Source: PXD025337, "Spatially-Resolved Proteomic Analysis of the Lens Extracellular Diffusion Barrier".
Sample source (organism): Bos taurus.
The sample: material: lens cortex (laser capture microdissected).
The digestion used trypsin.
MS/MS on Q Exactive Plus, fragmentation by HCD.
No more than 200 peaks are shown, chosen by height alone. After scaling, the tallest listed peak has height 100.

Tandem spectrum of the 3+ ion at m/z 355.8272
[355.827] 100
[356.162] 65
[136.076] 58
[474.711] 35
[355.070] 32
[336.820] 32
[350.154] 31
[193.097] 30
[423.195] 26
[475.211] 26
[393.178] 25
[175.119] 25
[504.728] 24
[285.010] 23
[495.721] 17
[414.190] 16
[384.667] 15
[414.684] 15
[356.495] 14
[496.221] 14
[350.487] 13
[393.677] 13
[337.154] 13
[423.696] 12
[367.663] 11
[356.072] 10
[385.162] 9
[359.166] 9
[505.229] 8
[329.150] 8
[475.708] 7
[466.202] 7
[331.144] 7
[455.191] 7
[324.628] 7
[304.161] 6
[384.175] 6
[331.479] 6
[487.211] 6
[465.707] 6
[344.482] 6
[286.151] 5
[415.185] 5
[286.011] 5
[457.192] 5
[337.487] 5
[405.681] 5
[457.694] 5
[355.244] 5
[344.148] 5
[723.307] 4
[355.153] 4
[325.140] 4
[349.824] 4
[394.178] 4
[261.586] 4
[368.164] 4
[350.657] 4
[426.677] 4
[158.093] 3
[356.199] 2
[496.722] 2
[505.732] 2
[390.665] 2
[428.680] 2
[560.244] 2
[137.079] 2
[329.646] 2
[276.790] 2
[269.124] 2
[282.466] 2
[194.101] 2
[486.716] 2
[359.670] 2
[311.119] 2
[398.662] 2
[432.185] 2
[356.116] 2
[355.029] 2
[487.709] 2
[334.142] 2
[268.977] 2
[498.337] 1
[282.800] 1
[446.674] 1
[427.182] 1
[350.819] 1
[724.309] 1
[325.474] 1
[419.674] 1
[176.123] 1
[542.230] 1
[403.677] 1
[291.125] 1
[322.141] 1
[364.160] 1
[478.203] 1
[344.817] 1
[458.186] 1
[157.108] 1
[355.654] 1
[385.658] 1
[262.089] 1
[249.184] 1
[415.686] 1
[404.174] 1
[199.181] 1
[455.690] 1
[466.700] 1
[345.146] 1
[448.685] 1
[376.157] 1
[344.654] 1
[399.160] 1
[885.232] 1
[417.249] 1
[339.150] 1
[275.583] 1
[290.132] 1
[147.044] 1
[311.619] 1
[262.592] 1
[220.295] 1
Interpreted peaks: y1 +R (175.119), y3 +LE(ca) (455.191), y5++ +YV (359.166), y6++ +Q (423.195), y6+++ (282.466), y7++ +Y (504.728), y7+++ (336.820), y1-H2O (157.108), y1-NH3 (158.093), y4-NH3++ (269.124), y6-H2O++ (414.190), y6-NH3++ (414.684), y7-H2O++ (495.721), b3-H2O (331.144), a2 (193.097), precursor-H2O+++ (349.824), precursor-NH3+++ (350.154), precursor+++ (355.827), Y immonium (136.076), Y immonium isotope (137.079), y1 isotope (176.123), a2 isotope (194.101), y6+++ isotope (282.800), y7+++ isotope (337.154), y7+++ 2nd isotope (337.487), precursor-NH3+++ isotope (350.487), precursor-NH3+++ 2nd isotope (350.819), precursor+++ isotope (356.162), precursor+++ 2nd isotope (356.495), y5++ isotope (359.670), y6-NH3++ isotope (415.185), y6-NH3++ 2nd isotope (415.686), y6++ isotope (423.696), y7-H2O++ isotope (496.221), y7-H2O++ 2nd isotope (496.722), y7++ isotope (505.229), y7++ 2nd isotope (505.732)
Ranked matches:
- GYQYVLER and a calcium ion in place of two protons (+37.947 Da), position not fixed by the fragments	fairly high, 90%
Protein: Beta-crystallin A2 (CRYBA2, P26444)
Location: 160-167
Neutral mass: 1064.460 Da